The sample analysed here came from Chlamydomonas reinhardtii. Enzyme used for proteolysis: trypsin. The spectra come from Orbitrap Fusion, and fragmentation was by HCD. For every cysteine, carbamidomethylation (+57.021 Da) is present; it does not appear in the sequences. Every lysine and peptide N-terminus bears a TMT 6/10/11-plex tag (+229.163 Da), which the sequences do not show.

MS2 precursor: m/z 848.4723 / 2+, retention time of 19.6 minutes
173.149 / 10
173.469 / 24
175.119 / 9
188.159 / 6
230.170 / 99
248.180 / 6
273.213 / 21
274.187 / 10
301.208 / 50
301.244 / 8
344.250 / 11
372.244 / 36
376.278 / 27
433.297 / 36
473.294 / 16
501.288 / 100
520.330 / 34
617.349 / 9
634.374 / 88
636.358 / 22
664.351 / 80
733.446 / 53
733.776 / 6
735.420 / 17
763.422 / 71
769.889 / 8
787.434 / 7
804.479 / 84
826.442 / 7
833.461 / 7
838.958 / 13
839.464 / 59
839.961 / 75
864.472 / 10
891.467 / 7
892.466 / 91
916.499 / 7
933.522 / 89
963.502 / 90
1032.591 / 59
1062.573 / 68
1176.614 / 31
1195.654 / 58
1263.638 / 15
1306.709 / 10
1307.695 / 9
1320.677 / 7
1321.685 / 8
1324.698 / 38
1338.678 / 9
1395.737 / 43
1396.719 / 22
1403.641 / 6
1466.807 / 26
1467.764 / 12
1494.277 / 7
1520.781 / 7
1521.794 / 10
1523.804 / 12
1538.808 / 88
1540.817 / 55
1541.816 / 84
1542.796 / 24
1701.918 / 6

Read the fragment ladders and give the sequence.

The precursor, m/z 848.4723 with charge state 2+, has neutral mass 1694.930 Da.

y series from the C-terminal end, starting value H2O + H+ (19.018):
y1 376.278: +357.260 = K(+229.16)
y2 433.297: +57.019 = G
y3 520.330: +87.033 = S
y4 634.374: +114.044 = N
y5 733.446: +99.072 = V
y6 804.479: +71.033 = A
y7 933.522: +129.043 = E
y8 1032.591: +99.069 = V
y9 1195.654: +163.063 = Y
y10 1324.698: +129.044 = E
y11 1395.737: +71.039 = A
Remainder from the last y ion to MH+: 300.20 = A with the terminal +229.16

The b ladder begins at 1.007 (a proton) and is read from the N-terminus:
b1 301.208: +300.201 = A with the terminal +229.16
b2 372.244: +71.036 = A
b3 501.288: +129.044 = E
b4 664.351: +163.063 = Y
b5 763.422: +99.071 = V
b6 892.466: +129.044 = E
b7 963.502: +71.036 = A
b8 1062.573: +99.071 = V
b9 1176.614: +114.041 = N
b10 1263.638: +87.024 = S
b11 1320.677: +57.039 = G
Interval from the last b ion to the full peptide (MH+ less H2O): 357.25 = K(+229.16)

Calculated mass 1694.924 Da; matched peptide AAEYVEAVNSGK.

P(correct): 99%
Labelled peaks: y1 376.278, y2 433.297, y3 520.330, y4 634.374, y5 733.446, y6 804.479, y7 933.522, y8 1032.591, y9 1195.654, y10 1324.698, y11 1395.737, b1 301.208, b2 372.244, b3 501.288, b4 664.351, b5 763.422, b6 892.466, b7 963.502, b8 1062.573, b9 1176.614, b10 1263.638, b11 1320.677, y4-NH3 617.349, y7-NH3 916.499, a1 273.213, a2 344.250, a3 473.294, a4 636.358, a5 735.420, a6 864.472, prec-H2O++ 839.464, prec-NH3++ 839.961, intact tag 230.170, b11 isotope 1321.685